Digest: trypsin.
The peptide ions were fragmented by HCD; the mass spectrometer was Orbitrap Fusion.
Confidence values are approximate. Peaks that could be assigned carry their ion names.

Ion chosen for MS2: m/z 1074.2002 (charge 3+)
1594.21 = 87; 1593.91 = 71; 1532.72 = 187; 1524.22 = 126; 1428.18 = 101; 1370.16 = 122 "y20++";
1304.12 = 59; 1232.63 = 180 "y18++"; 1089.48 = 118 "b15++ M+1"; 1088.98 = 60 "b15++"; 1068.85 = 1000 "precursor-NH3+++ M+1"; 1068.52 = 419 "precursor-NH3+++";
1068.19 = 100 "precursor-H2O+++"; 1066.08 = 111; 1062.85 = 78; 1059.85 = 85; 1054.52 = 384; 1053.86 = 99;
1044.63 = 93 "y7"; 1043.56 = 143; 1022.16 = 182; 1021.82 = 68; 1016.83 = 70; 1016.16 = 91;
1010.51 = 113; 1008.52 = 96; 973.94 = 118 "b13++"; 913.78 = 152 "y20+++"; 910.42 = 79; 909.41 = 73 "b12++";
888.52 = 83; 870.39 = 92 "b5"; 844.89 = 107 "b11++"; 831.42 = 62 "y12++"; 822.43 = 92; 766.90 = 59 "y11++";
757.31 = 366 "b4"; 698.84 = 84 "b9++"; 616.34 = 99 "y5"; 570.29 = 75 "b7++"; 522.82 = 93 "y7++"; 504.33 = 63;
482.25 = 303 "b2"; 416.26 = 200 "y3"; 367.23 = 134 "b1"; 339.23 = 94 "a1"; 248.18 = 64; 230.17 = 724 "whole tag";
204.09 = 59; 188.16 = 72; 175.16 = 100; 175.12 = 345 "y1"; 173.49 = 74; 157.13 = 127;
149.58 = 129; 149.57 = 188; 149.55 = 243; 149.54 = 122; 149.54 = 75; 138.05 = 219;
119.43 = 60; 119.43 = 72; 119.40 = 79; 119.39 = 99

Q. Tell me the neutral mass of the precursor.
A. A neutral mass of 3219.579 Da follows from (m/z − 1.00728) × 3.

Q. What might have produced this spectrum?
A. [TMT6plex]-HDC[Carbamidomethyl]DLLREQYEEETEAK[TMT6plex]AELQR (very strong)